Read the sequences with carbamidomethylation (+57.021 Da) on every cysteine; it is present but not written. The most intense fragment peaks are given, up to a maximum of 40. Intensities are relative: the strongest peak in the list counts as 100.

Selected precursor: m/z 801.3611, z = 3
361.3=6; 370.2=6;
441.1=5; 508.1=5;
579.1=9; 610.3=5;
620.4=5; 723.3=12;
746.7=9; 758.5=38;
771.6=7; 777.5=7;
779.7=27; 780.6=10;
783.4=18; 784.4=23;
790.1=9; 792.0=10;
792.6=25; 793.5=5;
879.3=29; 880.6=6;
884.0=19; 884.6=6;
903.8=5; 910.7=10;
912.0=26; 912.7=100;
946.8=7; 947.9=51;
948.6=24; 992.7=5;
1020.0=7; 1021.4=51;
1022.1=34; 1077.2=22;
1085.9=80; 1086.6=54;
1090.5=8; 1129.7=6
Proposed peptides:
1. ACEFAGFQCQIQFGPHNEQK(+6.02) | 90%
PTMs: a heavy SILAC label on K20
Monoisotopic mass: 2401.0675 Da
Precursor mass error: -2.5 ppm
Matched intensity: 52%
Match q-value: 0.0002
Protein match: Talin-1 (Tln1, P26039)
Location: 235-254
Neutral mass: 2401.061 Da
Order not shown by the fragments: A1-C2, C9-I11, Q12-G14, P15-K20
Peak annotations: 361.3 = b_3 | 508.1 = b_4 | 579.1 = b_5 | 746.7 = y_12(2+) | 758.5 = y_6 | 783.4 = b_7 | 884.0 = y_14(2+) | 912.7 = y_15(2+) | 947.9 = y_16(2+) | 1021.4 = y_17(2+) | 1077.2 = y_18-H2O(2+) | 1085.9 = y_18(2+) | 1090.5 = y_9

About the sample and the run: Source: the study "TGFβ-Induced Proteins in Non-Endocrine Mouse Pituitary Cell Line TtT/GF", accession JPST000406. The sample material stems from Mus musculus. The sample: strain: TtT/GF; material: cultured cells; silac mix: vehicle (light) and TGFβ (heavy); fraction: fraction 8. Proteins were cut into peptides with trypsin. Data were collected on LTQ Orbitrap. Fragment masses are of low resolution, good to about 0.5 m/z.